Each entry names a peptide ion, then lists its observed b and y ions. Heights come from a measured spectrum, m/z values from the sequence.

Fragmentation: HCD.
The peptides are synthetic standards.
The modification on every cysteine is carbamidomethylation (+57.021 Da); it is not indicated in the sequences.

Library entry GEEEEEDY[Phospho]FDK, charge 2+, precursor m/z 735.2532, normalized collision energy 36
[
147.113 | 61 <y(1)>
187.071 | 100 <b(2)>
262.140 | 68 <y(2)>
316.114 | 21 <b(3)>
409.208 | 39 <y(3)>
652.238 | 51 <y(4)>
767.265 | 43 <y(5)>
896.307 | 18 <y(6)>
1025.350 | 17 <y(7)>
1154.393 | 6 <y(8)>
]

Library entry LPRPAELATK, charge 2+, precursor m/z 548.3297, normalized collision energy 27
[
147.113 | 59 <y(1)>
211.144 | 3 <b(2)>
248.160 | 76 <y(2)>
319.198 | 21 <y(3)>
332.692 | 2 <b(6)(2+)>
367.245 | 12 <b(3)>
389.235 | 15 <b(7)(2+)>
424.753 | 21 <b(8)(2+)>
432.282 | 30 <y(4)>
443.261 | 10 <y(8)(2+)>
475.277 | 19 <b(9)(2+)>
491.788 | 16 <y(9)(2+)>
535.335 | 4 <b(5)>
664.378 | 52 <b(6)>
729.414 | 14 <y(7)>
777.462 | 35 <b(7)>
848.499 | 100 <b(8)>
949.547 | 54 <b(9)>
]

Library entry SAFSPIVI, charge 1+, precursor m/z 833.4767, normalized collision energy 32
[
159.076 | 13 <b(2)>
231.170 | 42 <y(2)>
306.145 | 52 <b(3)>
344.254 | 3 <y(3)>
393.177 | 44 <b(4)>
441.307 | 100 <y(4)>
490.230 | 40 <b(5)>
528.339 | 13 <y(5)>
603.314 | 34 <b(6)>
702.382 | 14 <b(7)>
]

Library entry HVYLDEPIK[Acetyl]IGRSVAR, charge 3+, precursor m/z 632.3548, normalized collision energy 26
[
175.119 | 1 <y(1)>
237.135 | 24 <b(2)>
400.198 | 2 <b(3)>
513.282 | 1 <b(4)>
569.856 | 6 <y(10)(2+)>
628.309 | 2 <b(5)>
634.378 | 13 <y(11)(2+)>
691.891 | 8 <y(12)(2+)>
748.433 | 12 <y(13)(2+)>
757.352 | 1 <b(6)>
829.965 | 100 <y(14)(2+)>
879.499 | 20 <y(15)(2+)>
]

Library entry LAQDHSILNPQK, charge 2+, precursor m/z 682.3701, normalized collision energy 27
[
147.113 | 14 <y(1)>
185.128 | 7 <b(2)>
275.171 | 5 <y(2)>
313.187 | 5 <b(3)>
372.224 | 70 <y(3)>
428.214 | 8 <b(4)>
468.767 | 9 <y(8)(2+)>
486.267 | 21 <y(4)>
496.762 | 12 <b(9)(2+)>
526.280 | 8 <y(9)(2+)>
545.288 | 5 <b(10)(2+)>
565.273 | 16 <b(5)>
590.309 | 31 <y(10)(2+)>
599.351 | 14 <y(5)>
609.317 | 2 <b(11)(2+)>
625.828 | 42 <y(11)(2+)>
652.305 | 17 <b(6)>
712.435 | 11 <y(6)>
765.389 | 22 <b(7)>
799.467 | 27 <y(7)>
878.473 | 31 <b(8)>
936.526 | 21 <y(8)>
992.516 | 100 <b(9)>
1051.553 | 20 <y(9)>
1089.569 | 2 <b(10)>
1179.612 | 8 <y(10)>
1217.627 | 12 <b(11)>
]

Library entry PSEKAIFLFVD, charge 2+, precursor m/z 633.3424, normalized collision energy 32
[
134.045 | 7 <y(1)>
185.092 | 10 <b(2)>
233.113 | 90 <y(2)>
314.135 | 9 <b(3)>
380.182 | 10 <y(3)>
387.213 | 13 <b(7)(2+)>
442.230 | 23 <b(4)>
443.755 | 26 <b(8)(2+)>
513.267 | 27 <b(5)>
517.289 | 18 <b(9)(2+)>
626.351 | 37 <b(6)>
773.419 | 75 <b(7)>
886.503 | 95 <b(8)>
1033.572 | 100 <b(9)>
1081.593 | 18 <y(9)>
]

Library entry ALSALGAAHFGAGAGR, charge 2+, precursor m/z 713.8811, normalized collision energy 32
[
175.119 | 3 <y(1)>
185.128 | 18 <b(2)>
232.140 | 2 <y(2)>
272.160 | 21 <b(3)>
343.198 | 16 <b(4)>
360.199 | 6 <y(4)>
386.696 | 9 <y(8)(2+)>
422.215 | 3 <y(9)(2+)>
431.236 | 3 <y(5)>
456.282 | 2 <b(5)>
457.733 | 5 <y(10)(2+)>
486.244 | 20 <y(11)(2+)>
488.258 | 24 <y(6)>
542.786 | 21 <y(12)(2+)>
578.305 | 13 <y(13)(2+)>
584.340 | 3 <b(7)>
621.821 | 32 <y(14)(2+)>
635.326 | 34 <y(7)>
655.377 | 2 <b(8)>
678.363 | 5 <y(15)(2+)>
772.385 | 40 <y(8)>
792.436 | 5 <b(9)>
843.422 | 36 <y(9)>
914.459 | 20 <y(10)>
939.505 | 3 <b(10)>
971.481 | 100 <y(11)>
1067.563 | 3 <b(12)>
1084.565 | 29 <y(12)>
1155.602 | 9 <y(13)>
1242.634 | 20 <y(14)>
]